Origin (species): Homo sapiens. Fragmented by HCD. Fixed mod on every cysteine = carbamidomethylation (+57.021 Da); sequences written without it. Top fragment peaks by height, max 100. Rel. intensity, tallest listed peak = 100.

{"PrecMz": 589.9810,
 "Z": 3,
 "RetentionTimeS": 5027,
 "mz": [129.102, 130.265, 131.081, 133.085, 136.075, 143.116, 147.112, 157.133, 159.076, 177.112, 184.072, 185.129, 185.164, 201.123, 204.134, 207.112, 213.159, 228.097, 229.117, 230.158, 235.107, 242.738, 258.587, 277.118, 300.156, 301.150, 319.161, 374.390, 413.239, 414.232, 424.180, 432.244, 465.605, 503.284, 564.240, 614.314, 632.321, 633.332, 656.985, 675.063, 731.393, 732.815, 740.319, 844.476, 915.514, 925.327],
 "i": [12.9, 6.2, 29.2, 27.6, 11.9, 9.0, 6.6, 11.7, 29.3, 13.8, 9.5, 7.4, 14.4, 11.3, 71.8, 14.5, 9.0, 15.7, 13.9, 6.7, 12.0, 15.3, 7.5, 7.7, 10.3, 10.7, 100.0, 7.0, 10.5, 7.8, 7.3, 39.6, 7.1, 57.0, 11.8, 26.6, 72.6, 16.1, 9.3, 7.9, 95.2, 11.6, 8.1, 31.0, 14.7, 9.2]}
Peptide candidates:
#1 GTSFEFALAIVEALN[Deamidated]GK, probability 99%
PTMs: deamidation on N15; Theoretical neutral mass: 1766.9091 Da; Precursor error: +6.8 ppm; Taxon: Homo sapiens; Measured neutral mass: 1766.921 Da
Fragment matches: 319.16 [y3] | 731.39 [y7] | 632.32 [y6] | 204.13 [y2] | 503.28 [y5] | 432.24 [y4] | 844.48 [y8] | 159.08 [b2] | 131.08 [a2] | 614.31 [y6-H2O] | 228.10 [b3-H2O] | 915.51 [y9] | 207.11 [int SF-CO] | 185.16 [int IV-CO] | 229.12 [int VE] | 129.10 [y1-H2O] | 235.11 [int SF] | 157.13 [int AL-CO] | 201.12 [int VE-CO] | 301.15 [y3-H2O] | 413.24 [int AIVE] | 300.16 [int VEA] | 213.16 [int IV] | 740.32 [b7] | 414.23 [y8-NH3 2+] | 277.12 [int FE] | 185.13 [int AL] | 147.11 [y1]